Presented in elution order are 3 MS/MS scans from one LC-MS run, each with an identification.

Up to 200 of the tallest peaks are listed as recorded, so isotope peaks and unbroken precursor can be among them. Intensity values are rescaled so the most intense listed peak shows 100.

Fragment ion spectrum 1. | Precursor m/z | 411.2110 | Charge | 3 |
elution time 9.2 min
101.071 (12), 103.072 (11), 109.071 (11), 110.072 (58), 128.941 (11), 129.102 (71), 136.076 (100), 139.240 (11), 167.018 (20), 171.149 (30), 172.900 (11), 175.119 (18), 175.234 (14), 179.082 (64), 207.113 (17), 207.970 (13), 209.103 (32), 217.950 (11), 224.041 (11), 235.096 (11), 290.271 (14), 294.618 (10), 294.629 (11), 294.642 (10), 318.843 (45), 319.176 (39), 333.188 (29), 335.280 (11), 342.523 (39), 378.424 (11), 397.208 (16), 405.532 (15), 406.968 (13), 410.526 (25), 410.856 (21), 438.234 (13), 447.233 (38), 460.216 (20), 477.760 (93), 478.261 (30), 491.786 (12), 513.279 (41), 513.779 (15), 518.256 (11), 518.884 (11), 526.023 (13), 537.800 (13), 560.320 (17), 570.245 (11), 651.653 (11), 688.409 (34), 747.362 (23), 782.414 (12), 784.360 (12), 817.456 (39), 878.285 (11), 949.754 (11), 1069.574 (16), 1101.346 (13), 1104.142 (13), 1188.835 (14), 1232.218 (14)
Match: (carb)-YAHEKLNASR
Assignment confidence: 99%
Matched intensity: 53%; Measured neutral mass: 1230.611 Da
Peak identities: 110.072 = Imm-H; 136.076 = Imm-Y; 175.119 = y1; 179.082 = a1; 209.103 = int AH; 318.843 = y8^3; 319.176 = y8^3 13C; 333.188 = y3; 342.523 = y9^3; 405.532 = precursor-NH3^3; 447.233 = y4; 477.760 = y8^2; 478.261 = y8^2 13C; 513.279 = y9^2; 513.779 = y9^2 13C; 560.320 = y5; 688.409 = y6; 817.456 = y7

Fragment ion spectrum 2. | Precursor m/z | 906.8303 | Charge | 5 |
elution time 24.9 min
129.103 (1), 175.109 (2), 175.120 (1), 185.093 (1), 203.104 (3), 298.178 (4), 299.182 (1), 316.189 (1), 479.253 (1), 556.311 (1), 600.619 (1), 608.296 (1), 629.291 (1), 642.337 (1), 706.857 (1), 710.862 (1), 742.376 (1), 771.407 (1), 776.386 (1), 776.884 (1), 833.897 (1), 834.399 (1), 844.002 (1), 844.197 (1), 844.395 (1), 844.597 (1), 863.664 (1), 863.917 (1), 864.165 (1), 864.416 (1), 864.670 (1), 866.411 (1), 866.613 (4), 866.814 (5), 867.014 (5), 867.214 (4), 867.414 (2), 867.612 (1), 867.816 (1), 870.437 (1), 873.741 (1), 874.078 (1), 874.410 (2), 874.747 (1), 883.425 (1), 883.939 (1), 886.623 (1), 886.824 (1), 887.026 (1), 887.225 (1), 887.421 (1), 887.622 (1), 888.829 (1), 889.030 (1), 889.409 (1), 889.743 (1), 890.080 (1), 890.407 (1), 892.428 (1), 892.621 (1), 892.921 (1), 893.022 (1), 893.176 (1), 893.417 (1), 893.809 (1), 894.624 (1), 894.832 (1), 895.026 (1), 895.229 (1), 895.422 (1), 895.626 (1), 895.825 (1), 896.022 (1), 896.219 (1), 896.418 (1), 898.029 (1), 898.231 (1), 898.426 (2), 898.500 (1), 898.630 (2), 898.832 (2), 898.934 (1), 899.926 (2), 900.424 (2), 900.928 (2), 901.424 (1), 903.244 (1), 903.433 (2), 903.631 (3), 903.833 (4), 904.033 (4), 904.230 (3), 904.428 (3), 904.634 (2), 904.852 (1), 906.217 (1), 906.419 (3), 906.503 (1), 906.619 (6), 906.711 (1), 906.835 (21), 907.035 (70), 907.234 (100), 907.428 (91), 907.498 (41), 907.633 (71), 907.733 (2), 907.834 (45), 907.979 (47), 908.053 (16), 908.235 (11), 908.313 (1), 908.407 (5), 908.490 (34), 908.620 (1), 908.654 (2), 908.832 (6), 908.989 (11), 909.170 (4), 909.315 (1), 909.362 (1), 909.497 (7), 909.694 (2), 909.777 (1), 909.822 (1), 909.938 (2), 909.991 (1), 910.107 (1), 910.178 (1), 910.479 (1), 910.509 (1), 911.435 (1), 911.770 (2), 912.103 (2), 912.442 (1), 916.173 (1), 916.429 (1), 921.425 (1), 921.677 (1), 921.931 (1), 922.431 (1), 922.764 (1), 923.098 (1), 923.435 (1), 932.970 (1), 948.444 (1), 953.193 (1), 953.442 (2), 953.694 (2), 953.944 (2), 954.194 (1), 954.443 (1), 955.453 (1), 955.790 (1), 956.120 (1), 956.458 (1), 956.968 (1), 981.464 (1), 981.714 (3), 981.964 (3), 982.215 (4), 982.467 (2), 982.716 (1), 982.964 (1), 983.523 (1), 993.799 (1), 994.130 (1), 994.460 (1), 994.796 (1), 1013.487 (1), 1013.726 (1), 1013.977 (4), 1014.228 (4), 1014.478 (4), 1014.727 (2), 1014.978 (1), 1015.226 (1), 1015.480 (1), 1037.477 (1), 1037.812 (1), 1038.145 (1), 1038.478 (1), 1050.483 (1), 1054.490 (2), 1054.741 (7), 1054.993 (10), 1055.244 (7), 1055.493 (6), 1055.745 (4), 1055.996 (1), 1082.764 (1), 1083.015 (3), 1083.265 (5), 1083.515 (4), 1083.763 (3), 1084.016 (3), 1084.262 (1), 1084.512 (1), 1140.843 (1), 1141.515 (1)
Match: TTIYEIQDDRGKMDVVGTGQC(cam)HNIPC(cam)EEGDKLQLFC(cam)FR
Assignment confidence: 90%
Matched intensity: 43%; Measured neutral mass: 4529.115 Da
Peak identities: 175.109 = a2; 175.120 = y1; 185.093 = b2-H2O; 203.104 = b2; 298.178 = b3-H2O; 299.182 = b3-H2O 13C; 316.189 = b3; 479.253 = b4; 556.311 = y8^2; 608.296 = b5; 629.291 = y4; 642.337 = y10^2; 706.857 = y11^2; 710.862 = b12^2; 742.376 = y5; 776.386 = b13^2; 776.884 = b13^2 13C; 833.897 = b14^2; 834.399 = b14^2 13C; 866.411 = y36^5; 866.613 = y36^5 13C; 866.814 = y36^5 13C2; 867.014 = y36^5 13C3; 870.437 = y6; 873.741 = b23^3; 874.078 = b23^3 13C; 874.410 = b23^3 13C2; 874.747 = b23^3 13C3; 883.425 = b15^2; 886.623 = y37^5; 886.824 = y37^5 13C; 887.026 = y37^5 13C2; 887.225 = y37^5 13C3; 889.409 = y22^3; 889.743 = y22^3 13C; 890.080 = y22^3 13C2; 890.407 = y22^3 13C3; 899.926 = y14^2; 900.424 = y14^2 13C; 900.928 = y14^2 13C2; 901.424 = y14^2 13C3; 903.433 = precursor-NH3^5; 903.631 = precursor-NH3^5 13C; 903.833 = precursor-NH3^5 13C2; 904.033 = precursor-NH3^5 13C3; 906.835 = precursor^5; 907.035 = precursor^5 13C; 907.234 = precursor^5 13C2; 907.428 = precursor^5 13C3; 911.435 = b24^3; 911.770 = b24^3 13C; 912.103 = b24^3 13C2; 912.442 = b24^3 13C3; 932.970 = b16^2; 983.523 = y7; 993.799 = y25^3; 994.130 = y25^3 13C; 994.460 = y25^3 13C2; 994.796 = y25^3 13C3; 1013.487 = y16^2; 1037.477 = y26^3; 1037.812 = y26^3 13C; 1038.145 = y26^3 13C2; 1038.478 = y26^3 13C3

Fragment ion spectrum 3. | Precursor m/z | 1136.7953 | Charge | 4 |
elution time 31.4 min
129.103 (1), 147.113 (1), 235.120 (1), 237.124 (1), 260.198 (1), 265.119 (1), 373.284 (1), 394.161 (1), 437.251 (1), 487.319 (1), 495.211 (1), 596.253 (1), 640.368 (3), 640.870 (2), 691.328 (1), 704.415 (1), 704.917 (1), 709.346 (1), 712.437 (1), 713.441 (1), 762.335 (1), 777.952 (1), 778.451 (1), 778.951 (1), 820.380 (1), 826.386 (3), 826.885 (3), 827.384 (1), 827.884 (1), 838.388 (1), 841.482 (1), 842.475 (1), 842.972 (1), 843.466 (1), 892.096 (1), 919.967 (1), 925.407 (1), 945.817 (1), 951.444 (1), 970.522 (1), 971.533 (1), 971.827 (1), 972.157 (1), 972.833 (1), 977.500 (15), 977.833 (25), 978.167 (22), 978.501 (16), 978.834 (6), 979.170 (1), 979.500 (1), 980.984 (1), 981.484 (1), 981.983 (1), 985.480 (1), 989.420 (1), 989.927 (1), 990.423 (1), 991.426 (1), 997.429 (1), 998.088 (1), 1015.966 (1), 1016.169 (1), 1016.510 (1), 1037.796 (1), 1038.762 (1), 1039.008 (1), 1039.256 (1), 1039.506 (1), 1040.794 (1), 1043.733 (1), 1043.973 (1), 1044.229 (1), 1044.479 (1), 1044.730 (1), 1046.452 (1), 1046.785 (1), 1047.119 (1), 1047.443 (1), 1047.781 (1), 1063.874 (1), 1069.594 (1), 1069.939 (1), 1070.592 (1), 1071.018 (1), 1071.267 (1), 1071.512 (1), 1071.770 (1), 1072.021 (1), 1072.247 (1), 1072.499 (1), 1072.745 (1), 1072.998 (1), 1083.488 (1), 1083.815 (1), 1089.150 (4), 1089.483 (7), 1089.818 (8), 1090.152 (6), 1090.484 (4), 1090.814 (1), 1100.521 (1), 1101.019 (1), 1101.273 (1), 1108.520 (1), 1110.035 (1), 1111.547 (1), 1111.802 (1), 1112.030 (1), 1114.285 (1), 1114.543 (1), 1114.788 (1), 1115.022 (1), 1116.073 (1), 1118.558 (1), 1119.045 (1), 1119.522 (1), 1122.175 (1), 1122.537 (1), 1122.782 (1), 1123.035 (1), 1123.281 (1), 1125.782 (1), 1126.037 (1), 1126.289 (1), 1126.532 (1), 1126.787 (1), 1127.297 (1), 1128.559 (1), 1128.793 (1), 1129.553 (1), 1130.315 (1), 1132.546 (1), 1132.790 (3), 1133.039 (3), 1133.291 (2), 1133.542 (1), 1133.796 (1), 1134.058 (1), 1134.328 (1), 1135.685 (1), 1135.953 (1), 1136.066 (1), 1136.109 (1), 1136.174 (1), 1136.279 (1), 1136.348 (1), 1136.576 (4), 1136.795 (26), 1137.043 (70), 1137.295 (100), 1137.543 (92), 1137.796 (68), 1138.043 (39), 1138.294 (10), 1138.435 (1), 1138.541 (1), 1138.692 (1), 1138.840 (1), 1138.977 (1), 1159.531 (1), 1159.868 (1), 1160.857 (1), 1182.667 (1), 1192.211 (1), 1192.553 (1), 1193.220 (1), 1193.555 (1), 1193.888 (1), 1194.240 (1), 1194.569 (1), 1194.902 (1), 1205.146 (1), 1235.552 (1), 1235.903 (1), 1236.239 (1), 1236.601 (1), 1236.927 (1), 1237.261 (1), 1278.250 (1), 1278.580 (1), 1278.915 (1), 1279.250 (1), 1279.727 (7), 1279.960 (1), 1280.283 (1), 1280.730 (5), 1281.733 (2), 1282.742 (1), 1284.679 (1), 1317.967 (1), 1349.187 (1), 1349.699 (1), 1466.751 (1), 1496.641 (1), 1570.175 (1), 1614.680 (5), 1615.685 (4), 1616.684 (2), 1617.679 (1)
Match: TYETTLEKC(cam)C(cam)AAADPHEC(cam)YAKVFDEFKPLVEEPQNLIK
Assignment confidence: 99%
Matched intensity: 70%; Measured neutral mass: 4543.152 Da
Peak identities: 129.103 = y1-H2O; 147.113 = y1; 235.120 = int PH; 237.124 = a2; 260.198 = y2; 265.119 = b2; 373.284 = y3; 394.161 = b3; 487.319 = y4; 495.211 = b4; 596.253 = b5; 640.368 = y11^2; 640.870 = y11^2 13C; 691.328 = b6-H2O; 704.415 = y12^2; 704.917 = y12^2 13C; 709.346 = b6; 712.437 = y6; 713.441 = y6 13C; 777.952 = y13^2; 778.451 = y13^2 13C; 778.951 = y13^2 13C2; 820.380 = b7-H2O; 838.388 = b7; 841.482 = y7; 842.475 = y14^2; 842.972 = y14^2 13C; 843.466 = y14^2 13C2; 970.522 = y8; 971.533 = y8 13C; 977.500 = y24^3; 977.833 = y24^3 13C; 978.167 = y24^3 13C2; 978.501 = y24^3 13C3; 989.420 = b17^2; 989.927 = b17^2 13C; 990.423 = b17^2 13C2; 997.429 = b25^3; 1046.452 = b26^3; 1046.785 = b26^3 13C; 1047.119 = b26^3 13C2; 1069.594 = y9; 1070.592 = y9 13C; 1089.150 = b27^3; 1089.483 = b27^3 13C; 1089.818 = b27^3 13C2; 1090.152 = b27^3 13C3; 1132.546 = precursor-NH3^4; 1132.790 = precursor-NH3^4 13C; 1133.039 = precursor-NH3^4 13C2; 1133.291 = precursor-NH3^4 13C3; 1136.795 = precursor^4; 1137.043 = precursor^4 13C; 1137.295 = precursor^4 13C2; 1137.543 = precursor^4 13C3; 1182.667 = y10; 1192.211 = b30^3; 1192.553 = b30^3 13C; 1278.250 = b32^3; 1278.580 = b32^3 13C; 1278.915 = b32^3 13C2; 1279.250 = b32^3 13C3; 1279.727 = y11; 1280.730 = y11 13C; 1281.733 = y11 13C2; 1282.742 = y11 13C3; 1614.680 = b14; 1615.685 = b14 13C; 1616.684 = b14 13C2; 1617.679 = b14 13C3

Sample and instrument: Species: Homo sapiens. Experimental condition: clinical group: histologically normal; time: fetal; material: ovary; extract: basic reversed-phase peptide fractionation; method: basic reversed-phase fractionation, LTQ Orbitrap Velos; fraction: 18. Cleavage enzyme: trypsin. Fragmentation | HCD.